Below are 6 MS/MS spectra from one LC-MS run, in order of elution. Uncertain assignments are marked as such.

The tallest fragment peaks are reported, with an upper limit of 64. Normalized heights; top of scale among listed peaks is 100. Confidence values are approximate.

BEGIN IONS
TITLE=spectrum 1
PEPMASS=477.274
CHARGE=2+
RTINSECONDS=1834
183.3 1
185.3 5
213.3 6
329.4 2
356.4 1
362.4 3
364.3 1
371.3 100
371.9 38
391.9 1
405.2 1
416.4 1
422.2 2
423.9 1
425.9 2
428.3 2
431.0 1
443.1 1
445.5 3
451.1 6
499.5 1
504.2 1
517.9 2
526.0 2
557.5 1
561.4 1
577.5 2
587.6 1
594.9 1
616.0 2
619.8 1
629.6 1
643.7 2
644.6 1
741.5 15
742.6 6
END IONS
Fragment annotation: {"371.3": "y7^2+", "741.5": "y7", "213.3": "b2", "742.6": "y7 iso1", "185.3": "a2", "362.4": "y7-H2O^2+"}
Possible sequences:
1. LVPSEVPGR | 0.65

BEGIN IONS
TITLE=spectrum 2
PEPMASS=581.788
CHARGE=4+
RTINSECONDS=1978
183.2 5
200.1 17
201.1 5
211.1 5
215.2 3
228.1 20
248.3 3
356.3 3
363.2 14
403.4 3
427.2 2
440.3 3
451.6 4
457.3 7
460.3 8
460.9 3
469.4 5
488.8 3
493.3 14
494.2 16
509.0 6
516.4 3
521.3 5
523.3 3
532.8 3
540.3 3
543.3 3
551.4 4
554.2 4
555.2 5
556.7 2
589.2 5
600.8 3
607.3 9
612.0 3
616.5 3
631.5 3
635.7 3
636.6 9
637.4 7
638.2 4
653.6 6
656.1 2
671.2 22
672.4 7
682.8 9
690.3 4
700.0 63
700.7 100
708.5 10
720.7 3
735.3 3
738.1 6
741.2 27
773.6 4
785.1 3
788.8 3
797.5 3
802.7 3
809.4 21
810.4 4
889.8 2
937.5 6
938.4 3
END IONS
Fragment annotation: no assignments
Possible sequences: none found

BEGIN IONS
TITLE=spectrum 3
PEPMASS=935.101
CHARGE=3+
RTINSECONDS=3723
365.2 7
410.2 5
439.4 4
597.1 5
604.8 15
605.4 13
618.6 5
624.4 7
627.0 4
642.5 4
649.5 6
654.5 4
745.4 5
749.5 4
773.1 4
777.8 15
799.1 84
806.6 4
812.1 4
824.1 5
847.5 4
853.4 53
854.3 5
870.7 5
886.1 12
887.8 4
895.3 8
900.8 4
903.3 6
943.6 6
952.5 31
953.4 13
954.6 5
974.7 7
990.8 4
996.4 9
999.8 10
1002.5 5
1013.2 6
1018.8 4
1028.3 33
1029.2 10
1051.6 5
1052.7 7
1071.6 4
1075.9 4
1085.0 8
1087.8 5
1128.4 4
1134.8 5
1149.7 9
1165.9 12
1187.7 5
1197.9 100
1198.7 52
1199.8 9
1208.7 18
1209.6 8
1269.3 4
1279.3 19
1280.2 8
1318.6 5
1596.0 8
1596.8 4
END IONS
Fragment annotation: {"1197.9": "y20^2+", "853.4": "y21^3+", "1028.3": "y17^2+", "1279.3": "y21^2+", "1208.7": "y9", "604.8": "y9^2+", "777.8": "y12^2+", "886.1": "y14^2+", "999.8": "y16^2+", "1209.6": "y9 iso1", "410.2": "b3", "654.5": "y10^2+", "749.5": "b6"}
Possible sequences:
1. VFYPELGNLGC[Carbamidomethyl]M[Oxidation]VVPEC[Carbamidomethyl]NNYRQK | 0.85

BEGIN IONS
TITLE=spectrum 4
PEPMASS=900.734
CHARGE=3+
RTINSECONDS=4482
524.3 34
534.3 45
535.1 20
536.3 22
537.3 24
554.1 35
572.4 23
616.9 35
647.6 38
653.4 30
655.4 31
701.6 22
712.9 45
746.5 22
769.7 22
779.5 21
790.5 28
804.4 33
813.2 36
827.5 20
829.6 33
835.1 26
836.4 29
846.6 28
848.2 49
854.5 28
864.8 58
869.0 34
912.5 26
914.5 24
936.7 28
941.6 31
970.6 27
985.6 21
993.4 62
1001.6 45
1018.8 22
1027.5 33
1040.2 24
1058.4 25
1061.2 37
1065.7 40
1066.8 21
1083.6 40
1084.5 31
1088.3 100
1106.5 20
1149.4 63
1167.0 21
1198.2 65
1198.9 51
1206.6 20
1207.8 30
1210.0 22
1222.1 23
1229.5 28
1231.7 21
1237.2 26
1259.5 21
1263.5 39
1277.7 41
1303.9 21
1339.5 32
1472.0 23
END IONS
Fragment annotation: {"1198.2": "b23^2+", "993.4": "y8", "534.3": "y4", "1263.5": "b24^2+", "647.6": "y5", "1027.5": "b20^2+", "854.5": "b17^2+", "1222.1": "y22^2+", "1106.5": "y9"}
Possible sequences:
1. VGTADYGGATDQSDQQLDC[Carbamidomethyl]ALDLMR | 0.90

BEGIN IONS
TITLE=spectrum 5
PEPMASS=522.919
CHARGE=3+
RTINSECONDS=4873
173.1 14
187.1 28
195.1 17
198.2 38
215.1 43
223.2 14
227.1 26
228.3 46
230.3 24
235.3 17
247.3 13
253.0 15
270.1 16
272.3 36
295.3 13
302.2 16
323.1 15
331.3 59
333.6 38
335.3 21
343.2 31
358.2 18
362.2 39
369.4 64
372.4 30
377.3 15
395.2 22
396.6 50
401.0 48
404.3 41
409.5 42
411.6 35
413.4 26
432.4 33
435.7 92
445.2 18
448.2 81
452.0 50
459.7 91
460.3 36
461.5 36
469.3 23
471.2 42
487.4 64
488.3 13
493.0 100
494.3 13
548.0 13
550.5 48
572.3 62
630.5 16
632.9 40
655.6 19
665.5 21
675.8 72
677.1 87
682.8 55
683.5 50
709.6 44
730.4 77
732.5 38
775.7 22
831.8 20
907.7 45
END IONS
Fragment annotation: no assignments
Possible sequences: no confident match

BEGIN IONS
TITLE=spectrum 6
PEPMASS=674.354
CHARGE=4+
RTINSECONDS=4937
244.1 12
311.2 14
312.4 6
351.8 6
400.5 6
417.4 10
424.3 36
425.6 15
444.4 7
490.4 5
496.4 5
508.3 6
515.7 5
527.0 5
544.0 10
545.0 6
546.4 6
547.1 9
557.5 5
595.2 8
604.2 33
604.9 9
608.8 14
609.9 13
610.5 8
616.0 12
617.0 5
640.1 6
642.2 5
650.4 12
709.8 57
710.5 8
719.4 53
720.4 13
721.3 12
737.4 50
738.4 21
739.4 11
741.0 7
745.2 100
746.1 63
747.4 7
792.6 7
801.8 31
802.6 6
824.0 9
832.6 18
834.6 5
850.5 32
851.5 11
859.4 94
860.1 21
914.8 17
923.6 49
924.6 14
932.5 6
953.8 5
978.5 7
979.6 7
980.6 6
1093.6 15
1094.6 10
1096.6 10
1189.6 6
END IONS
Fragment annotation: {"745.2": "y13^2+", "859.4": "y15^2+", "709.8": "y12^2+", "719.4": "b6-H2O", "737.4": "b6", "424.3": "b3", "604.2": "b10^2+", "850.5": "b7", "801.8": "y14^2+", "738.4": "b6 iso1", "1093.6": "b9", "311.2": "b2", "720.4": "b6-H2O iso1", "616.0": "y16^3+", "650.4": "b5", "244.1": "y2", "851.5": "b7 iso1", "1094.6": "b9 iso1", "544.0": "y9^2+", "979.6": "y17^2+", "792.6": "y14-H2O^2+", "978.5": "b8", "1189.6": "b10-NH3", "400.5": "y3", "508.3": "y8^2+"}
Possible sequences:
1. [Acetyl]-MHIPESLQDLADSEAVQFLKRPK | 0.99

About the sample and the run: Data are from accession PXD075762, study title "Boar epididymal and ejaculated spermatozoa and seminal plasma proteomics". The sample material stems from Sus scrofa domesticus. Protein digestion was performed with trypsin. Peptides were fragmented with CID and the spectra were recorded on LTQ Orbitrap Velos. MS2 resolution: low (0.5 m/z tolerance).